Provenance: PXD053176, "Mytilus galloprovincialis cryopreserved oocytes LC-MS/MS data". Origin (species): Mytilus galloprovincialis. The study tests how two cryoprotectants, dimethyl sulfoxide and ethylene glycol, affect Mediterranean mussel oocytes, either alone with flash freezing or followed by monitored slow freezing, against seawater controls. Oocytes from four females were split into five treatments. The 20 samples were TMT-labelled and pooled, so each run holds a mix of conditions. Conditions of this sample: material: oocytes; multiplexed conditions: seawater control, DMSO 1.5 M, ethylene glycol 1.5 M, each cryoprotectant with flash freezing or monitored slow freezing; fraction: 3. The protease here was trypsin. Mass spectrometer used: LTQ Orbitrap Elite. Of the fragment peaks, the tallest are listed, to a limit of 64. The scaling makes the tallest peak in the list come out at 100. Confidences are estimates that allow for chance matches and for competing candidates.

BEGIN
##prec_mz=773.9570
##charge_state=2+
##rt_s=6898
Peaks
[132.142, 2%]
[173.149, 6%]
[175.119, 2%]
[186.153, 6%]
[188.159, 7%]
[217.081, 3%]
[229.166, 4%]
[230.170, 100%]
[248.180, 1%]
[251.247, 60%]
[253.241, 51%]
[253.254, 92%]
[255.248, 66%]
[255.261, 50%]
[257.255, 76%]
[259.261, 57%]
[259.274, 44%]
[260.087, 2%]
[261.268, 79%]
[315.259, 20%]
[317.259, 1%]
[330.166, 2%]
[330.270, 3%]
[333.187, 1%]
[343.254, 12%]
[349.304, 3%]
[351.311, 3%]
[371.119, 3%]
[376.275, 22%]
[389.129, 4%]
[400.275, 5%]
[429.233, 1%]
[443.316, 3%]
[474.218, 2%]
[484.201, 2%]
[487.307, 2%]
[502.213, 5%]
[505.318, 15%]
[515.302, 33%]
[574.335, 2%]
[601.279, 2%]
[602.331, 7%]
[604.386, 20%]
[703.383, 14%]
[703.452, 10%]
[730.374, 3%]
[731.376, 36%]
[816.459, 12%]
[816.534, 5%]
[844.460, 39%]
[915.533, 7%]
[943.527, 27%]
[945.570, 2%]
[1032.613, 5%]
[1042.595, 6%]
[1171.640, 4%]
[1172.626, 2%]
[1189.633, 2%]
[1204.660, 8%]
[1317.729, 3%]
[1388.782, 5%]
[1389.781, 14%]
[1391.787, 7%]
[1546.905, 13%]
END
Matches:
- [TMT6plex]-IGDSELVVEK[TMT6plex] (0.99)
Elemental formula: C63[13C]8H121N13[15N]2O22 | Theoretical neutral mass: 1545.9020 Da | Error: -1.6 ppm | Matched intensity: 38% | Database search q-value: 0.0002 | Protein: Nucleolin (MGAL_10B047439, A0A8B6EPX2) | Protein positions: 290-299 | Species: Mytilus galloprovincialis | Observed mass: 1545.899 Da | Order taken from the database: none
Peaks accounted for:
whole tag: 230.170
int GDS: 260.087
a1: 315.259
int SEL: 330.166
b1: 343.254
y1: 376.275
int GDSE: 389.129
b2: 400.275
int SELV: 429.233
a3: 487.307
y2: 505.318
b3: 515.302
a4: 574.335
b4: 602.331
y3: 604.386
a5: 703.383
y4: 703.452
b5: 731.376
y5: 816.534
b6: 844.460
a7: 915.533
b7: 943.527
y7: 1032.613
b8: 1042.595
b9: 1171.640
y9: 1204.660
precursor: 1546.905